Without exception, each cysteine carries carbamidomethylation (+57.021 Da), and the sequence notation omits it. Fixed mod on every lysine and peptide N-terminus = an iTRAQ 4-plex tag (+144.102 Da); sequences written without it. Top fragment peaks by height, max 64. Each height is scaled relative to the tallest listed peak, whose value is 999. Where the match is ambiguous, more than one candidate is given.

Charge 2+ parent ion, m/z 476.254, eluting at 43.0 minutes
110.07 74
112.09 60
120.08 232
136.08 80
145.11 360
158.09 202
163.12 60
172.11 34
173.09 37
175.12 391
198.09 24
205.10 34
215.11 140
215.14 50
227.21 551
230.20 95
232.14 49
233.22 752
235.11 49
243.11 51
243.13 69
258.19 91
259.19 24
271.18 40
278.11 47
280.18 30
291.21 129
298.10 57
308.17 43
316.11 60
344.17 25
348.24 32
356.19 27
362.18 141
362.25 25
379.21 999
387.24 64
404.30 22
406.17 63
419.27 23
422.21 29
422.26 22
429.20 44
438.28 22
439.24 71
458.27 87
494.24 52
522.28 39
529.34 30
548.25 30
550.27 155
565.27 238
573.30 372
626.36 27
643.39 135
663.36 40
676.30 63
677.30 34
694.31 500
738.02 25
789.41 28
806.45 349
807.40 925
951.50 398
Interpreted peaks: y1 +R 175.12 | y2 +G 232.14 | y3 +F 379.21 | y4 +D 494.24 | y5 +A 565.27 | y6 +E 694.31 | b1 +I 258.19 | b2 +E 387.24 | b3 +A 458.27 | b4 +D 573.30 | y1-NH3 158.09 | y2-NH3 215.11 | y3-NH3 362.18 | y6-H2O 676.30 | a1 230.20 | p 951.50 | int FG 205.10 | int EAD-H2O 298.10 | int EAD 316.11 | immonium R-NH3 112.09 | immonium F 120.08 | cleaved tag 145.11
Peptide call: IEADFGR
P(correct): 0.99
Elemental formula: C39[13C]3H66N11[15N]O13 | Calculated mass: 950.4943 Da | Intensity explained: 52% | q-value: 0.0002 | Protein: 2-amino-4-hydroxy-6-hydroxymethyldihydropteridine pyrophosphokinase (folK, A0A1D3E7L9) | Protein positions: 80-86 | Protein's organism: Neisseria gonorrhoeae | Observed mass: 950.493 Da | Residues whose order the peaks leave open: none

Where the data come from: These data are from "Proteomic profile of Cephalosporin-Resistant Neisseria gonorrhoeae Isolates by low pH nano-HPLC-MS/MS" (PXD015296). The origin of the sample is Neisseria gonorrhoeae. The study compares the whole-cell proteomes of three extended-spectrum cephalosporin-resistant Neisseria gonorrhoeae clinical isolates with the susceptible reference strain ATCC 49226 to explore resistance mechanisms. All four strains were labelled with iTRAQ 4plex, mixed, and fractionated by high-pH reversed-phase chromatography before low-pH nano-LC-MS/MS. Conditions of this sample: material: cells; medium: GC agar; time: 20 h growth; extract: whole-cell lysate, tryptic peptides; itraq channels: reference strain ATCC 49226 (114) and three cephalosporin-resistant clinical isolates (115, 116, 117). Proteolytic enzyme: trypsin. Measurements were performed with Q Exactive as the instrument.